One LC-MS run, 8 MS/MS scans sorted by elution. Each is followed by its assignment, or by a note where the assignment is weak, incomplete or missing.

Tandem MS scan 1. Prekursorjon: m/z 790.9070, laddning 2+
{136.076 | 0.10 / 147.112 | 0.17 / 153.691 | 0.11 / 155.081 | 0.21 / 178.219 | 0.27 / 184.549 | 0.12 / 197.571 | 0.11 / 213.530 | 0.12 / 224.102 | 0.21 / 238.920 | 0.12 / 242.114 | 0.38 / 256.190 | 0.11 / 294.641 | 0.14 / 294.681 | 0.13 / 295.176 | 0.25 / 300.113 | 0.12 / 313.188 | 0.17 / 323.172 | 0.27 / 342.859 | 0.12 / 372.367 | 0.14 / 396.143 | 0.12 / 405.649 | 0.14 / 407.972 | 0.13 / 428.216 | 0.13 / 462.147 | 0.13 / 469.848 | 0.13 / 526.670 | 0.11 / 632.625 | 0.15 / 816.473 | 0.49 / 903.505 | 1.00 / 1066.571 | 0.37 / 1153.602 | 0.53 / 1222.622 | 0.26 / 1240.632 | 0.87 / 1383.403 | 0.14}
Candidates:
  (+26)-AGSVSSYSPINAFVR (prob. 85%)
What each peak is:
{136.076 | 0.10 [imm. Y] / 147.112 | 0.17 [n/a] / 153.691 | 0.11 [n/a] / 155.081 | 0.21 [b2] / 178.219 | 0.27 [n/a] / 184.549 | 0.12 [n/a] / 197.571 | 0.11 [n/a] / 213.530 | 0.12 [n/a] / 224.102 | 0.21 [b3-H2O] / 238.920 | 0.12 [n/a] / 242.114 | 0.38 [b3] / 256.190 | 0.11 [n/a] / 294.641 | 0.14 [n/a] / 294.681 | 0.13 [n/a] / 295.176 | 0.25 [n/a] / 300.113 | 0.12 [n/a] / 313.188 | 0.17 [n/a] / 323.172 | 0.27 [b4-H2O] / 342.859 | 0.12 [n/a] / 372.367 | 0.14 [n/a] / 396.143 | 0.12 [n/a] / 405.649 | 0.14 [n/a] / 407.972 | 0.13 [n/a] / 428.216 | 0.13 [b5] / 462.147 | 0.13 [n/a] / 469.848 | 0.13 [n/a] / 526.670 | 0.11 [n/a] / 632.625 | 0.15 [n/a] / 816.473 | 0.49 [y7] / 903.505 | 1.00 [y8] / 1066.571 | 0.37 [y9] / 1153.602 | 0.53 [y10] / 1222.622 | 0.26 [y11-H2O] / 1240.632 | 0.87 [y11] / 1383.403 | 0.14 [n/a]}

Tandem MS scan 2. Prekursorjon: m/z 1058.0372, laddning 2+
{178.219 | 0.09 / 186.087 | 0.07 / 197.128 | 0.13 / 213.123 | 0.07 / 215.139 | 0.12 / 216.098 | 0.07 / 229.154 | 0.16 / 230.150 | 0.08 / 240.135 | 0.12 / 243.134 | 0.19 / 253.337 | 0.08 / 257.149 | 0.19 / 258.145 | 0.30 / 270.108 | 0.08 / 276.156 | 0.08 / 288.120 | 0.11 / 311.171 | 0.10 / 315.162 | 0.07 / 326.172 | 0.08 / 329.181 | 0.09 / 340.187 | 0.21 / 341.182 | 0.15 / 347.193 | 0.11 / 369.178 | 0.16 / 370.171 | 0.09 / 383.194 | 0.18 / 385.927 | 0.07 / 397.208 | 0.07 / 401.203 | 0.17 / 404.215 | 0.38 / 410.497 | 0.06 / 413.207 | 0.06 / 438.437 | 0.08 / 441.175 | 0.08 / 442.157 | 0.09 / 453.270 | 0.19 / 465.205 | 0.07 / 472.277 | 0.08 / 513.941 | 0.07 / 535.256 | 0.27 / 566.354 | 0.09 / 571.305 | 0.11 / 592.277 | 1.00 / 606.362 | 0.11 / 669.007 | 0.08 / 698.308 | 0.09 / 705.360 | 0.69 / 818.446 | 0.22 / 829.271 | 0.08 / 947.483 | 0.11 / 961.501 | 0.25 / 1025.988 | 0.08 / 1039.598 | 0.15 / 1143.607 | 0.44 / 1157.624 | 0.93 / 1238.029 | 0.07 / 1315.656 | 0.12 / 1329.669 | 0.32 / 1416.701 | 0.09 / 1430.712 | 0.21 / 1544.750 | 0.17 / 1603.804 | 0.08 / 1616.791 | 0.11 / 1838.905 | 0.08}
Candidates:
  IETGVANTGDPVE(me)IIGMGAEK (prob. 85%)
What each peak is:
{178.219 | 0.09 [n/a] / 186.087 | 0.07 [AN internal] / 197.128 | 0.13 [PV internal] / 213.123 | 0.07 [n/a] / 215.139 | 0.12 [a2] / 216.098 | 0.07 [NT internal] / 229.154 | 0.16 [E(me)I-CO internal] / 230.150 | 0.08 [n/a] / 240.135 | 0.12 [n/a] / 243.134 | 0.19 [b2] / 253.337 | 0.08 [n/a] / 257.149 | 0.19 [E(me)I internal] / 258.145 | 0.30 [y2-H2O] / 270.108 | 0.08 [GDP internal] / 276.156 | 0.08 [y2] / 288.120 | 0.11 [ETG internal] / 311.171 | 0.10 [n/a] / 315.162 | 0.07 [n/a] / 326.172 | 0.08 [b3-H2O] / 329.181 | 0.09 [y3-H2O] / 340.187 | 0.21 [PVE(me) internal] / 341.182 | 0.15 [n/a] / 347.193 | 0.11 [y3] / 369.178 | 0.16 [GDPV internal] / 370.171 | 0.09 [n/a] / 383.194 | 0.18 [b4-H2O] / 385.927 | 0.07 [n/a] / 397.208 | 0.07 [n/a] / 401.203 | 0.17 [b4] / 404.215 | 0.38 [y4] / 410.497 | 0.06 [n/a] / 413.207 | 0.06 [n/a] / 438.437 | 0.08 [n/a] / 441.175 | 0.08 [n/a] / 442.157 | 0.09 [n/a] / 453.270 | 0.19 [PVE(me)I internal] / 465.205 | 0.07 [n/a] / 472.277 | 0.08 [n/a] / 513.941 | 0.07 [n/a] / 535.256 | 0.27 [y5] / 566.354 | 0.09 [PVE(me)II internal] / 571.305 | 0.11 [b6] / 592.277 | 1.00 [y6] / 606.362 | 0.11 [n/a] / 669.007 | 0.08 [n/a] / 698.308 | 0.09 [n/a] / 705.360 | 0.69 [y7] / 818.446 | 0.22 [y8] / 829.271 | 0.08 [n/a] / 947.483 | 0.11 [n/a] / 961.501 | 0.25 [y9] / 1025.988 | 0.08 [n/a] / 1039.598 | 0.15 [n/a] / 1143.607 | 0.44 [n/a] / 1157.624 | 0.93 [y11] / 1238.029 | 0.07 [n/a] / 1315.656 | 0.12 [n/a] / 1329.669 | 0.32 [y13] / 1416.701 | 0.09 [n/a] / 1430.712 | 0.21 [y14] / 1544.750 | 0.17 [y15] / 1603.804 | 0.08 [n/a] / 1616.791 | 0.11 [n/a] / 1838.905 | 0.08 [n/a]}

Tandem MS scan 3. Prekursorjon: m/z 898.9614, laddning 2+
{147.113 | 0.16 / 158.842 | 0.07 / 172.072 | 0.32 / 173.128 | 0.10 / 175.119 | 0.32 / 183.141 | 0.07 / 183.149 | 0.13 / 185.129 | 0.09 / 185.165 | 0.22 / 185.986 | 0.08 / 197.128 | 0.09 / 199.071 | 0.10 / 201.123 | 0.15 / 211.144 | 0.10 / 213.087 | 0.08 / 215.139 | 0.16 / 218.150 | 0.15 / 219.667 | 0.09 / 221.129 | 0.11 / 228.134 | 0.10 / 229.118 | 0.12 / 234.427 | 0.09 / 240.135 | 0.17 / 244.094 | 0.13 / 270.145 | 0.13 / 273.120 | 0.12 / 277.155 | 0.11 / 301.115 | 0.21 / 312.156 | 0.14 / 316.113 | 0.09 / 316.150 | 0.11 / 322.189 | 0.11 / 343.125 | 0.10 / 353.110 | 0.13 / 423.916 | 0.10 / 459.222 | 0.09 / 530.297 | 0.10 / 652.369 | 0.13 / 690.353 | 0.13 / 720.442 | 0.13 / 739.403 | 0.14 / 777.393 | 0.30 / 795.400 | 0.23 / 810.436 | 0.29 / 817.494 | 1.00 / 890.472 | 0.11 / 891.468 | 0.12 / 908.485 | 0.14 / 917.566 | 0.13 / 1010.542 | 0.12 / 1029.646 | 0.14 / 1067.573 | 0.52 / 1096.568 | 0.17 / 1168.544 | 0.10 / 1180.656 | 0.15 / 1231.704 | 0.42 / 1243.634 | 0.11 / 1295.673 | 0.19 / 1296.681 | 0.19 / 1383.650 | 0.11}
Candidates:
  GNESIDLGSLASGTYLAK selected as M+1 (prob. 99%)
What each peak is:
{147.113 | 0.16 [y1] / 158.842 | 0.07 [n/a] / 172.072 | 0.32 [b2] / 173.128 | 0.10 [n/a] / 175.119 | 0.32 [n/a] / 183.141 | 0.07 [n/a] / 183.149 | 0.13 [n/a] / 185.129 | 0.09 [n/a] / 185.165 | 0.22 [n/a] / 185.986 | 0.08 [n/a] / 197.128 | 0.09 [n/a] / 199.071 | 0.10 [n/a] / 201.123 | 0.15 [y2-NH3] / 211.144 | 0.10 [n/a] / 213.087 | 0.08 [n/a] / 215.139 | 0.16 [n/a] / 218.150 | 0.15 [y2] / 219.667 | 0.09 [n/a] / 221.129 | 0.11 [n/a] / 228.134 | 0.10 [n/a] / 229.118 | 0.12 [n/a] / 234.427 | 0.09 [n/a] / 240.135 | 0.17 [n/a] / 244.094 | 0.13 [n/a] / 270.145 | 0.13 [n/a] / 273.120 | 0.12 [a3] / 277.155 | 0.11 [n/a] / 301.115 | 0.21 [b3] / 312.156 | 0.14 [n/a] / 316.113 | 0.09 [n/a] / 316.150 | 0.11 [SID internal] / 322.189 | 0.11 [n/a] / 343.125 | 0.10 [n/a] / 353.110 | 0.13 [n/a] / 423.916 | 0.10 [n/a] / 459.222 | 0.09 [n/a] / 530.297 | 0.10 [n/a] / 652.369 | 0.13 [y6] / 690.353 | 0.13 [n/a] / 720.442 | 0.13 [n/a] / 739.403 | 0.14 [y7] / 777.393 | 0.30 [n/a] / 795.400 | 0.23 [n/a] / 810.436 | 0.29 [y8] / 817.494 | 1.00 [n/a] / 890.472 | 0.11 [n/a] / 891.468 | 0.12 [n/a] / 908.485 | 0.14 [n/a] / 917.566 | 0.13 [n/a] / 1010.542 | 0.12 [y10] / 1029.646 | 0.14 [n/a] / 1067.573 | 0.52 [y11] / 1096.568 | 0.17 [n/a] / 1168.544 | 0.10 [n/a] / 1180.656 | 0.15 [y12] / 1231.704 | 0.42 [n/a] / 1243.634 | 0.11 [n/a] / 1295.673 | 0.19 [y13] / 1296.681 | 0.19 [y13 iso1] / 1383.650 | 0.11 [n/a]}

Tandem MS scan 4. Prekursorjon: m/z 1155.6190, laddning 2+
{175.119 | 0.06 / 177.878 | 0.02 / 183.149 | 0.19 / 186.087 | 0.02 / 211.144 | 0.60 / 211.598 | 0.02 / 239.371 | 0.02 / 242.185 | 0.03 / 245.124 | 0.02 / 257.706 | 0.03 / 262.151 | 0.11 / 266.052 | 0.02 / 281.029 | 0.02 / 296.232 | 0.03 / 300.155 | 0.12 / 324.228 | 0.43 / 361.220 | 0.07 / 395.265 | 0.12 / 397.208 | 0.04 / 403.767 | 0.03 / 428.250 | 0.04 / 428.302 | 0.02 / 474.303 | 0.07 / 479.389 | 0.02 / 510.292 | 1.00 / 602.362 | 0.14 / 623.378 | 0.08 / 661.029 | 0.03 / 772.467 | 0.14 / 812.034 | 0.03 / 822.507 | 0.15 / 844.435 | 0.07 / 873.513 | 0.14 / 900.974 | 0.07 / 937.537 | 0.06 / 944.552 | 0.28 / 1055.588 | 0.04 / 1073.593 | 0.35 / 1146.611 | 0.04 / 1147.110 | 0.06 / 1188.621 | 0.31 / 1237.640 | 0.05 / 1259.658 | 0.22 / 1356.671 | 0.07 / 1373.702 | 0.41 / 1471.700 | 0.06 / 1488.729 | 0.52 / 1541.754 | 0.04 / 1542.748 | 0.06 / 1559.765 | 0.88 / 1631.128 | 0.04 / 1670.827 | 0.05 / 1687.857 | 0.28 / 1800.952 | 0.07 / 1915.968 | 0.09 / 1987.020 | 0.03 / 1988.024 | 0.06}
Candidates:
  (+26)-LALADLKADNADEATGIQIVSR (prob. 90%)
What each peak is:
{175.119 | 0.06 [y1] / 177.878 | 0.02 [n/a] / 183.149 | 0.19 [a2] / 186.087 | 0.02 [NA internal] / 211.144 | 0.60 [b2] / 211.598 | 0.02 [n/a] / 239.371 | 0.02 [n/a] / 242.185 | 0.03 [LK internal] / 245.124 | 0.02 [y2-NH3] / 257.706 | 0.03 [n/a] / 262.151 | 0.11 [y2] / 266.052 | 0.02 [n/a] / 281.029 | 0.02 [n/a] / 296.232 | 0.03 [a3] / 300.155 | 0.12 [LAD internal] / 324.228 | 0.43 [b3] / 361.220 | 0.07 [y3] / 395.265 | 0.12 [b4] / 397.208 | 0.04 [n/a] / 403.767 | 0.03 [n/a] / 428.250 | 0.04 [ADLK internal] / 428.302 | 0.02 [n/a] / 474.303 | 0.07 [y4] / 479.389 | 0.02 [n/a] / 510.292 | 1.00 [b5] / 602.362 | 0.14 [y5] / 623.378 | 0.08 [b6] / 661.029 | 0.03 [n/a] / 772.467 | 0.14 [y7] / 812.034 | 0.03 [n/a] / 822.507 | 0.15 [b8] / 844.435 | 0.07 [y16^2] / 873.513 | 0.14 [y8] / 900.974 | 0.07 [y17^2] / 937.537 | 0.06 [b9] / 944.552 | 0.28 [y9] / 1055.588 | 0.04 [y10-H2O] / 1073.593 | 0.35 [y10] / 1146.611 | 0.04 [prec-H2O^2] / 1147.110 | 0.06 [prec-NH3^2] / 1188.621 | 0.31 [y11] / 1237.640 | 0.05 [b12] / 1259.658 | 0.22 [y12] / 1356.671 | 0.07 [y13-NH3] / 1373.702 | 0.41 [y13] / 1471.700 | 0.06 [y14-NH3] / 1488.729 | 0.52 [y14] / 1541.754 | 0.04 [y15-H2O] / 1542.748 | 0.06 [y15-NH3] / 1559.765 | 0.88 [y15] / 1631.128 | 0.04 [n/a] / 1670.827 | 0.05 [y16-NH3] / 1687.857 | 0.28 [y16] / 1800.952 | 0.07 [y17] / 1915.968 | 0.09 [y18] / 1987.020 | 0.03 [y19] / 1988.024 | 0.06 [y19 iso1]}

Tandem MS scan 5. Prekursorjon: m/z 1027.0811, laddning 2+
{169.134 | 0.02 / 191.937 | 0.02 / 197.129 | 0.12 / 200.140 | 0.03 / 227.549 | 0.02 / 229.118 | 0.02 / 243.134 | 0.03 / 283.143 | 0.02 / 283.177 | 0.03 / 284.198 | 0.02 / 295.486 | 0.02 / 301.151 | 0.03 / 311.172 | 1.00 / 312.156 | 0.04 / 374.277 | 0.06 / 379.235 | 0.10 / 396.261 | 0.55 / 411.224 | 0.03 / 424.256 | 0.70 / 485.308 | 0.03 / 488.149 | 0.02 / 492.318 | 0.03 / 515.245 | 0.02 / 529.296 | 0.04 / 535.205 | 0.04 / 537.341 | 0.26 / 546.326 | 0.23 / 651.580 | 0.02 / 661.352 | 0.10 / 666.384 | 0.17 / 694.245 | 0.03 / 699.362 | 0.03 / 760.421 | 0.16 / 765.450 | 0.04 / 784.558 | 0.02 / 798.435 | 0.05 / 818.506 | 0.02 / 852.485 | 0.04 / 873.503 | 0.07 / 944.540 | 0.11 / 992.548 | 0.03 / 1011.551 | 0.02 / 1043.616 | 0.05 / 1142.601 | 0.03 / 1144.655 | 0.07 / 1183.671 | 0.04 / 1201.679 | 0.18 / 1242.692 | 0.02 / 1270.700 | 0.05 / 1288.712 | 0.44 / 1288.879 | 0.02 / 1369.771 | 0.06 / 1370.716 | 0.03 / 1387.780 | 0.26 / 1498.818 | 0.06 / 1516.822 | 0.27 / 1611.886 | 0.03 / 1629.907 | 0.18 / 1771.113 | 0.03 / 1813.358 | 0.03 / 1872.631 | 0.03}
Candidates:
  (+26)-IGNIIEVSGTVAIVDGDKVK (prob. 90%)
What each peak is:
{169.134 | 0.02 [a2] / 191.937 | 0.02 [n/a] / 197.129 | 0.12 [b2] / 200.140 | 0.03 [n/a] / 227.549 | 0.02 [n/a] / 229.118 | 0.02 [EV internal] / 243.134 | 0.03 [IE internal] / 283.143 | 0.02 [n/a] / 283.177 | 0.03 [a3] / 284.198 | 0.02 [VAI internal] / 295.486 | 0.02 [n/a] / 301.151 | 0.03 [GDK internal] / 311.172 | 1.00 [b3] / 312.156 | 0.04 [n/a] / 374.277 | 0.06 [y3] / 379.235 | 0.10 [n/a] / 396.261 | 0.55 [a4] / 411.224 | 0.03 [n/a] / 424.256 | 0.70 [b4] / 485.308 | 0.03 [n/a] / 488.149 | 0.02 [n/a] / 492.318 | 0.03 [n/a] / 515.245 | 0.02 [n/a] / 529.296 | 0.04 [y5-NH3] / 535.205 | 0.04 [n/a] / 537.341 | 0.26 [b5] / 546.326 | 0.23 [y5] / 651.580 | 0.02 [n/a] / 661.352 | 0.10 [y6] / 666.384 | 0.17 [b6] / 694.245 | 0.03 [n/a] / 699.362 | 0.03 [n/a] / 760.421 | 0.16 [y7] / 765.450 | 0.04 [b7] / 784.558 | 0.02 [n/a] / 798.435 | 0.05 [n/a] / 818.506 | 0.02 [n/a] / 852.485 | 0.04 [b8] / 873.503 | 0.07 [y8] / 944.540 | 0.11 [y9] / 992.548 | 0.03 [b10-H2O] / 1011.551 | 0.02 [n/a] / 1043.616 | 0.05 [y10] / 1142.601 | 0.03 [n/a] / 1144.655 | 0.07 [y11] / 1183.671 | 0.04 [y12-H2O] / 1201.679 | 0.18 [y12] / 1242.692 | 0.02 [n/a] / 1270.700 | 0.05 [y13-H2O] / 1288.712 | 0.44 [y13] / 1288.879 | 0.02 [n/a] / 1369.771 | 0.06 [y14-H2O] / 1370.716 | 0.03 [n/a] / 1387.780 | 0.26 [y14] / 1498.818 | 0.06 [y15-H2O] / 1516.822 | 0.27 [y15] / 1611.886 | 0.03 [y16-H2O] / 1629.907 | 0.18 [y16] / 1771.113 | 0.03 [n/a] / 1813.358 | 0.03 [n/a] / 1872.631 | 0.03 [n/a]}

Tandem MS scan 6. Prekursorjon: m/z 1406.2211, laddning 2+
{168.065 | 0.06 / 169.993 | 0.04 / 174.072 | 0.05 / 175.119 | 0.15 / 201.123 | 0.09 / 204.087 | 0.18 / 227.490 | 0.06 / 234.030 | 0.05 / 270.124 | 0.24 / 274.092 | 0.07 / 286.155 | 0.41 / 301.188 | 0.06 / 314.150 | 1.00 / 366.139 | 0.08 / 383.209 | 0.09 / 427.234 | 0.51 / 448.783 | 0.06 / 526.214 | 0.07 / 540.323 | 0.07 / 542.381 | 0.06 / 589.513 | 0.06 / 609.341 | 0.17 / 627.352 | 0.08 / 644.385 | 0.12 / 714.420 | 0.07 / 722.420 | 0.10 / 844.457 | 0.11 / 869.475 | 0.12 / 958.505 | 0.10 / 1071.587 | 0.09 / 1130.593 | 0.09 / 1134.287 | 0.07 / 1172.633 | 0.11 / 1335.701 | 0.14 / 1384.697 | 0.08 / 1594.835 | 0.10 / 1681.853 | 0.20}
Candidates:
  (+26)-TWILSIENFSSTAYTLNAENINKR (prob. 90%)
What each peak is:
{168.065 | 0.06 [n/a] / 169.993 | 0.04 [n/a] / 174.072 | 0.05 [n/a] / 175.119 | 0.15 [y1] / 201.123 | 0.09 [LS internal] / 204.087 | 0.18 [n/a] / 227.490 | 0.06 [n/a] / 234.030 | 0.05 [n/a] / 270.124 | 0.24 [n/a] / 274.092 | 0.07 [n/a] / 286.155 | 0.41 [a2] / 301.188 | 0.06 [n/a] / 314.150 | 1.00 [b2] / 366.139 | 0.08 [n/a] / 383.209 | 0.09 [n/a] / 427.234 | 0.51 [b3] / 448.783 | 0.06 [n/a] / 526.214 | 0.07 [n/a] / 540.323 | 0.07 [b4] / 542.381 | 0.06 [n/a] / 589.513 | 0.06 [n/a] / 609.341 | 0.17 [b5-H2O] / 627.352 | 0.08 [b5] / 644.385 | 0.12 [y5] / 714.420 | 0.07 [n/a] / 722.420 | 0.10 [b6-H2O] / 844.457 | 0.11 [y7] / 869.475 | 0.12 [b7] / 958.505 | 0.10 [y8] / 1071.587 | 0.09 [y9] / 1130.593 | 0.09 [b9] / 1134.287 | 0.07 [n/a] / 1172.633 | 0.11 [y10] / 1335.701 | 0.14 [y11] / 1384.697 | 0.08 [n/a] / 1594.835 | 0.10 [y14] / 1681.853 | 0.20 [y15]}

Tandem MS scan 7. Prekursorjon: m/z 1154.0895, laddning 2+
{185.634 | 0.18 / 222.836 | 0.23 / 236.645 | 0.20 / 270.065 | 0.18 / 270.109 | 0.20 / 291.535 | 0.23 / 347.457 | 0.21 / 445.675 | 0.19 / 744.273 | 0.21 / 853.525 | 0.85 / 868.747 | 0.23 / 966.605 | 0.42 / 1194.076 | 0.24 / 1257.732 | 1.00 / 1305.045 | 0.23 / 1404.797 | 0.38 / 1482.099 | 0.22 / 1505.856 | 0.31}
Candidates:
  GYTTYTDTFGSFLPIIQNLR (prob. 90%)
What each peak is:
{185.634 | 0.18 [n/a] / 222.836 | 0.23 [n/a] / 236.645 | 0.20 [n/a] / 270.065 | 0.18 [n/a] / 270.109 | 0.20 [n/a] / 291.535 | 0.23 [n/a] / 347.457 | 0.21 [n/a] / 445.675 | 0.19 [n/a] / 744.273 | 0.21 [n/a] / 853.525 | 0.85 [y7] / 868.747 | 0.23 [n/a] / 966.605 | 0.42 [y8] / 1194.076 | 0.24 [n/a] / 1257.732 | 1.00 [y11] / 1305.045 | 0.23 [n/a] / 1404.797 | 0.38 [y12] / 1482.099 | 0.22 [n/a] / 1505.856 | 0.31 [y13]}

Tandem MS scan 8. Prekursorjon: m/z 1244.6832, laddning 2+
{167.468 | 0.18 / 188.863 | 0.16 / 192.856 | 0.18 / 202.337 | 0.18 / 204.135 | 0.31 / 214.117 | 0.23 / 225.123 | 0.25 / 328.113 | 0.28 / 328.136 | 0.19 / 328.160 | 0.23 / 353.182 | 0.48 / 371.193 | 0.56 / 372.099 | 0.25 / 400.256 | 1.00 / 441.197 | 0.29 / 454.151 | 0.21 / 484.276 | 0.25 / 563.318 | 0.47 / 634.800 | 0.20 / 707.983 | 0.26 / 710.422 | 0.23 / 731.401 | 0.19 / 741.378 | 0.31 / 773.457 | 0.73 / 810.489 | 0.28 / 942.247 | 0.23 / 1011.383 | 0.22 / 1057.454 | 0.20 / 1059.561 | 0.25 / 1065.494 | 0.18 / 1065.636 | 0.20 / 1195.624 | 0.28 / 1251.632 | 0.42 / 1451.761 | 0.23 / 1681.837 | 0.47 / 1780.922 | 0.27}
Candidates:
  (ac)-LSQIQELGANVIYLMPIYPVGK (prob. 40%)
What each peak is:
{167.468 | 0.18 [n/a] / 188.863 | 0.16 [n/a] / 192.856 | 0.18 [n/a] / 202.337 | 0.18 [n/a] / 204.135 | 0.31 [y2] / 214.117 | 0.23 [NV internal] / 225.123 | 0.25 [b2-H2O] / 328.113 | 0.28 [n/a] / 328.136 | 0.19 [n/a] / 328.160 | 0.23 [n/a] / 353.182 | 0.48 [b3-H2O] / 371.193 | 0.56 [b3] / 372.099 | 0.25 [n/a] / 400.256 | 1.00 [y4] / 441.197 | 0.29 [n/a] / 454.151 | 0.21 [n/a] / 484.276 | 0.25 [b4] / 563.318 | 0.47 [y5] / 634.800 | 0.20 [n/a] / 707.983 | 0.26 [n/a] / 710.422 | 0.23 [n/a] / 731.401 | 0.19 [n/a] / 741.378 | 0.31 [b6] / 773.457 | 0.73 [y7] / 810.489 | 0.28 [n/a] / 942.247 | 0.23 [n/a] / 1011.383 | 0.22 [n/a] / 1057.454 | 0.20 [n/a] / 1059.561 | 0.25 [n/a] / 1065.494 | 0.18 [n/a] / 1065.636 | 0.20 [n/a] / 1195.624 | 0.28 [b11] / 1251.632 | 0.42 [n/a] / 1451.761 | 0.23 [n/a] / 1681.837 | 0.47 [n/a] / 1780.922 | 0.27 [n/a]}

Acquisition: The sample was taken from Flavobacterium johnsoniae UW101. Sample conditions: strain: UW101; extract: SDS-PAGE gel bands, trypsin digest. The peptides result from digestion with trypsin. Measurements were performed with Orbitrap Fusion Lumos as the instrument.